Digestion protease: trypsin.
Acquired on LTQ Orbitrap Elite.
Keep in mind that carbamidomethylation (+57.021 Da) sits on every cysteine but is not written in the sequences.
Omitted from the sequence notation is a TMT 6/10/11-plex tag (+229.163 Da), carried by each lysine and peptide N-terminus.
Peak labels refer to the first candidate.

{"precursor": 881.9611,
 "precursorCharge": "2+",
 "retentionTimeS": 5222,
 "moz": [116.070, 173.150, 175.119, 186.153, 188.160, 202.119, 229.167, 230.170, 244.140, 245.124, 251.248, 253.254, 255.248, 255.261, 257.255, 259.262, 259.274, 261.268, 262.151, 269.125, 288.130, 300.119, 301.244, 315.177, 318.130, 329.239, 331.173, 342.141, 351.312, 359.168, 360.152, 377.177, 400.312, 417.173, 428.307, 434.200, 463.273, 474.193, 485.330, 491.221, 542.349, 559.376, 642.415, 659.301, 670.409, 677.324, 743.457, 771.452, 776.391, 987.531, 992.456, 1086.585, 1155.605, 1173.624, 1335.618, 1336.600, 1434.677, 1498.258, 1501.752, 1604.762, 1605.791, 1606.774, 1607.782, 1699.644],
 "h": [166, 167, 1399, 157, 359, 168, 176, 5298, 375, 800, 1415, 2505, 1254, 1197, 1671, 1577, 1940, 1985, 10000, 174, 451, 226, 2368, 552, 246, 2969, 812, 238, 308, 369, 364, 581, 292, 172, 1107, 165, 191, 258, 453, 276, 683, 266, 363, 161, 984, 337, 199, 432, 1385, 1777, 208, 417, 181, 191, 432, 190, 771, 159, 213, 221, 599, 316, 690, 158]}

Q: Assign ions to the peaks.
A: y2 at 262.15 | intact tag at 230.17 | b1 at 329.24 | a1 at 301.24 | b8 at 987.53 | y1 at 175.12 | y8 at 776.39 | b2 at 428.31 | b5 at 670.41 | y2-NH3 at 245.12 | y15 at 1434.68 | b4 at 542.35 | y3 at 377.18 | b3 at 485.33 | y14 at 1335.62 | b6 at 771.45 | y2-H2O at 244.14 | y3-H2O at 359.17 | y3-NH3 at 360.15 | a5 at 642.42 | y7 at 677.32 | a2 at 400.31 | y5 at 491.22 | y5-NH3 at 474.19 | int. TTD at 318.13 | int. TTD-H2O at 300.12 | y10 at 992.46 | a6 at 743.46 | b10 at 1173.62 | y4-NH3 at 417.17 | y4 at 434.20

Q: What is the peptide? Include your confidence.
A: VVGGQTTDVSVGGN(+0.98)SR (confidence 0.99)

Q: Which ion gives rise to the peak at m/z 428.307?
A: The identity of the m/z 428.307 peak is b2: the first 2 residues (VV), charge 1+.

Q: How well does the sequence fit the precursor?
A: The mass error is +0.9 ppm, as the calculated m/z is 881.9603.

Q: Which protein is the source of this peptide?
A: Hemicentin (MGAL_10B047027, A0A8B6FU41), residues 372 to 387.